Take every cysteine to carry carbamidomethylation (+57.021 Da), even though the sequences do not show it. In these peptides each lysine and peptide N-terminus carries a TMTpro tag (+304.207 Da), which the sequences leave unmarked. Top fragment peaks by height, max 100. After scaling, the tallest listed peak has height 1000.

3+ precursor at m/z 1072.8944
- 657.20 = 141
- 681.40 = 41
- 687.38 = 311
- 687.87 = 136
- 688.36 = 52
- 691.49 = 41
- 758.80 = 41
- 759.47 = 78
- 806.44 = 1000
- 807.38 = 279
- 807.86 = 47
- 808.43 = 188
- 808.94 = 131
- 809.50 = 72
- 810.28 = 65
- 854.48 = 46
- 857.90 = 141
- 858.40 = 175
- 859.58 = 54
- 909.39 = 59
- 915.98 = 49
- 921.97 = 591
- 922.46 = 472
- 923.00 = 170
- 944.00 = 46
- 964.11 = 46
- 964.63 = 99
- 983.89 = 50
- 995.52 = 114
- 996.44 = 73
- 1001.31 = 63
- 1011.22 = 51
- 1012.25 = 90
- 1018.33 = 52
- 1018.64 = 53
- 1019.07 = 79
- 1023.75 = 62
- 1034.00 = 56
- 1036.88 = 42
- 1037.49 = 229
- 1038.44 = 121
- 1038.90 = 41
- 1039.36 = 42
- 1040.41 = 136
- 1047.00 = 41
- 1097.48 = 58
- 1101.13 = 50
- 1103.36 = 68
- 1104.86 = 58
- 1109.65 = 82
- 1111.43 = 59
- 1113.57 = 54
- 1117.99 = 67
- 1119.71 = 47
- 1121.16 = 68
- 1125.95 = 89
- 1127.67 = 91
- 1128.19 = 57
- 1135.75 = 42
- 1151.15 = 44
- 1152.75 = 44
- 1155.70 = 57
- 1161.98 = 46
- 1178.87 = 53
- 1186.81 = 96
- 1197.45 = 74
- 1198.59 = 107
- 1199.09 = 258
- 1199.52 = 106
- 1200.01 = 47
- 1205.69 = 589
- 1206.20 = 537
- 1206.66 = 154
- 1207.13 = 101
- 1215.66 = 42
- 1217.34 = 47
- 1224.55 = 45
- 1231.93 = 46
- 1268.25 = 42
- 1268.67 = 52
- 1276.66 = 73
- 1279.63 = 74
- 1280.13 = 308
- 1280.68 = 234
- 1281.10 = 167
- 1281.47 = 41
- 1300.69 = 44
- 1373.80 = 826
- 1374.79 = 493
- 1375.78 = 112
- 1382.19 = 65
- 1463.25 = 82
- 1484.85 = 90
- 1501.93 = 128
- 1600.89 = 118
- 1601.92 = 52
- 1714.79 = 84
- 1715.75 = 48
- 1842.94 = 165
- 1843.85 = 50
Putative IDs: {"WAEDPHSQGGFVVQPPALWQTEK picked at isotope +1": 0.85}
Elemental formula: C136[13C]14H221N33[15N]4O41
Calculated mass: 3214.6697 Da
Bond coverage: 11 of 22
Source protein: Amine oxidase (IL4I1, F6PJF4)
Position in protein: 466-488
Ions assigned: 806.44 b4, 1373.80 y9, 921.97 b14²⁺, 1205.69 y19²⁺, 1374.79 y9 isotope, 687.38 y9²⁺, 807.38 b4 isotope, 858.40 b13²⁺, 1842.94 b14, 1040.41 b6, 1501.93 y10, 1600.89 y11, 995.52 y5, 1127.67 b7, 1484.85 y10-NH3, 1714.79 b13, 1109.65 b7-H2O, 1019.07 b16²⁺, 996.44 y5 isotope, 1276.66 y8, 1601.92 y11 isotope, 1843.85 b14 isotope, 1715.75 b13 isotope, 1268.25 b20²⁺, 691.49 b3, 681.40 y3

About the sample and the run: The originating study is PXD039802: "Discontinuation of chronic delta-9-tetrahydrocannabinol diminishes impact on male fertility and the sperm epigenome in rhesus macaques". The sample analysed here came from Macaca mulatta. Conditions of this sample: run type: fraction series; material: seminal fluid; mixed conditions: pre-THC, moderate THC, heavy THC and post-discontinuation samples plus pooled reference. Proteins were proteolysed with trypsin. Note that the instrument was Orbitrap Fusion. Fragment masses are of low resolution, good to about 0.5 m/z.